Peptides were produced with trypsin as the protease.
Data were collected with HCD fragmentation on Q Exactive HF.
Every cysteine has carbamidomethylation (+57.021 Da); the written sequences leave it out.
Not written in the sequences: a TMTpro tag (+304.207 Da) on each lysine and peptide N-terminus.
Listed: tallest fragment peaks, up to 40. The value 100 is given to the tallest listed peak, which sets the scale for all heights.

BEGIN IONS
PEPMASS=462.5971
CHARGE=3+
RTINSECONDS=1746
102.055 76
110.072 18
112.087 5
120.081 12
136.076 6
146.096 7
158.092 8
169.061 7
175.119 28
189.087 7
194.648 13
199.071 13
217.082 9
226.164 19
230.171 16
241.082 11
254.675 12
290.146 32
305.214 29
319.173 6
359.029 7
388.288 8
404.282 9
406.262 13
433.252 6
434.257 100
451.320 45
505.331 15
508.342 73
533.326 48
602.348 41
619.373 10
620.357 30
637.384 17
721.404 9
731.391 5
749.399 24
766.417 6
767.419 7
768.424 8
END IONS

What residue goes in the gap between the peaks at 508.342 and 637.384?
The gap is 129.042, which matches glutamate (E), residue mass 129.043.

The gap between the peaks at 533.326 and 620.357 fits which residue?
gap=87.031; residue=serine (S); residue mass=87.032

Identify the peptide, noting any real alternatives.
EVSEEGK
Conf.: 0.99

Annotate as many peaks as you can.
y1 451.320; y1^2+ 226.164; y2 508.342; y2^2+ 254.675; y3 637.384; b1 434.257; b2 533.326; b3 620.357; b4 749.399; y3-H2O 619.373; b3-H2O 602.348; b4-H2O 731.391; a1 406.262; a2 505.331; a4 721.404; int. SE-CO 189.087; int. SE-H2O 199.071; int. SE 217.082; imm. E 102.055; intact tag 305.214

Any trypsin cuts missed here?
There are none.

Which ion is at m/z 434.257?
The annotation at m/z 434.257 is b1, which stands for the first residue (E), charge 1+.